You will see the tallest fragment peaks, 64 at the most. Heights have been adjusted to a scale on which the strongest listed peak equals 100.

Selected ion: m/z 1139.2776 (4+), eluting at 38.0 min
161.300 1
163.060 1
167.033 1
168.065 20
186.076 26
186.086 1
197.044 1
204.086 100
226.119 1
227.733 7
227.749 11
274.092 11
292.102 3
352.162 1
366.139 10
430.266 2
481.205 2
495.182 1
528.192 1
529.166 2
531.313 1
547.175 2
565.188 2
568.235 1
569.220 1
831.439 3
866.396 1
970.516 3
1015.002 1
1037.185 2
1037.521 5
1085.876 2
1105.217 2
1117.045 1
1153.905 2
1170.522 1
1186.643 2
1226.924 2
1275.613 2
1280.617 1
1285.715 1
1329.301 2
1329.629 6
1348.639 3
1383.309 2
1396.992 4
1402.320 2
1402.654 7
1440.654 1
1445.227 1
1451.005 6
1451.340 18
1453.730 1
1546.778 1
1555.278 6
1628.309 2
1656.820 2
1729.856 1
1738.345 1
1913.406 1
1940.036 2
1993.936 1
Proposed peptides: {"VDHESLNATPQVAMQVLEIHYTPSVK with an N-glycan of about 1648 Da, composition not settled": "90%"}
Measured neutral mass: 4553.081 Da
Marked peaks: 168.065 (HexNAc-2H2O oxonium) | 186.076 (HexNAc-H2O oxonium) | 186.086 (internal-NA) | 204.086 (HexNAc oxonium) | 226.119 (internal-PQ) | 352.162 (b3) | 366.139 (HexHexNAc oxonium) | 430.266 (y4) | 481.205 (b4) | 528.192 (Hex2HexNAc oxonium) | 531.313 (y5) | 568.235 (b5) | 831.439 (y7) | 866.396 (b8) | 970.516 (y17 2+) | 1037.185 (Y1 3+) | 1037.521 (Y1 3+ M+1) | 1085.876 (Y1+Fuc 3+) | 1186.643 (y10) | 1285.715 (y11) | 1453.730 (Y0 2+) | 1555.278 (Y1 2+) | 1628.309 (Y1+Fuc 2+) | 1656.820 (Y2 2+) | 1729.856 (Y2+Fuc 2+) | 1940.036 (y17)

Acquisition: The digesting enzyme was trypsin. Fragmentation was done with HCD.